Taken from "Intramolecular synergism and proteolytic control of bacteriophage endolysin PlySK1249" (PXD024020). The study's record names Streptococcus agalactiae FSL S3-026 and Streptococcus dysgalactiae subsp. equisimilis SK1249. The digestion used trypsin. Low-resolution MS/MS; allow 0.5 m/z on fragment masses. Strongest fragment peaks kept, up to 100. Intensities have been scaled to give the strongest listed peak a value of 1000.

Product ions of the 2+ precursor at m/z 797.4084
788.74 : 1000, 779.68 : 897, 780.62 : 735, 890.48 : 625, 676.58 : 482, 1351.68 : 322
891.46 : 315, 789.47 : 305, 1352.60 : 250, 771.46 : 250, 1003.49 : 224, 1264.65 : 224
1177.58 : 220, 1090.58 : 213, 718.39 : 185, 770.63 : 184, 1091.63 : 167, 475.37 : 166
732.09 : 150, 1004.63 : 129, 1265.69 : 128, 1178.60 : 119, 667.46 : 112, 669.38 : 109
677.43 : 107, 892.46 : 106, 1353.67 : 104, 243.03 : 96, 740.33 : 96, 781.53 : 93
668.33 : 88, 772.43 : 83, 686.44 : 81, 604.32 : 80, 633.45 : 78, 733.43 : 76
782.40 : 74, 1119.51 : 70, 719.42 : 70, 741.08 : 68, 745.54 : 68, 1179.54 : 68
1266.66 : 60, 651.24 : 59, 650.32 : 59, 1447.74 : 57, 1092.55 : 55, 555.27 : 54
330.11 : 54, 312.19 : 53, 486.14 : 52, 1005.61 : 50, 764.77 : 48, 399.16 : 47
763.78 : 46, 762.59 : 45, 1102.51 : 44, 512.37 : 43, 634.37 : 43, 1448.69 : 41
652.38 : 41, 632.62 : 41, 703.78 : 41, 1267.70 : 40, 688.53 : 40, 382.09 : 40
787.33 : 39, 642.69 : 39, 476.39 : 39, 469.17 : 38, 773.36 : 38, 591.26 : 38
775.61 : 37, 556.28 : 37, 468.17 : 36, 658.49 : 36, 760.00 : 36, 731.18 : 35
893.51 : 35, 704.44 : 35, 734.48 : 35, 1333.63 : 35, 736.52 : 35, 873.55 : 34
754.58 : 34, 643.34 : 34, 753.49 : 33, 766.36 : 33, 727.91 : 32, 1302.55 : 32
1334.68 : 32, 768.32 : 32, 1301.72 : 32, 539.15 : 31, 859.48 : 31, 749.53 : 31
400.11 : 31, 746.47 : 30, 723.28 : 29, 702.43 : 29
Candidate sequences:
1) NQSSSSITANESLKK, secure, 99%
Modified residues: none | Formula: C64H112N20O27 | Precursor mass error: +1.0 ppm | Bonds covered: 12 of 14 | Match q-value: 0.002
Marked peaks:
788.74  parent-H2O 2+
890.48  y(8)
676.58  y(13) 2+
1351.68  y(13)
891.46  y(8) M+1
789.47  y(7)
1352.60  y(13) M+1
771.46  y(7)-H2O
1003.49  y(9)
1264.65  y(12)
1177.58  y(11)
1090.58  y(10)
718.39  y(6)
1091.63  y(10) M+1
475.37  y(4)
1004.63  y(9) M+1
1265.69  y(12) M+1
1178.60  y(11) M+1
667.46  y(13)-H2O 2+
243.03  b(2)
740.33  y(14) 2+
604.32  y(5)
1119.51  b(11)
719.42  y(6) M+1
1447.74  b(14)
330.11  b(3)
312.19  b(3)-H2O
486.14  b(5)-H2O
399.16  b(4)-H2O
1102.51  b(11)-NH3
1448.69  b(14) M+1
787.33  b(8)-H2O
476.39  y(4) M+1
591.26  b(6)
704.44  b(7)
1333.63  y(13)-H2O
1302.55  b(13)-NH3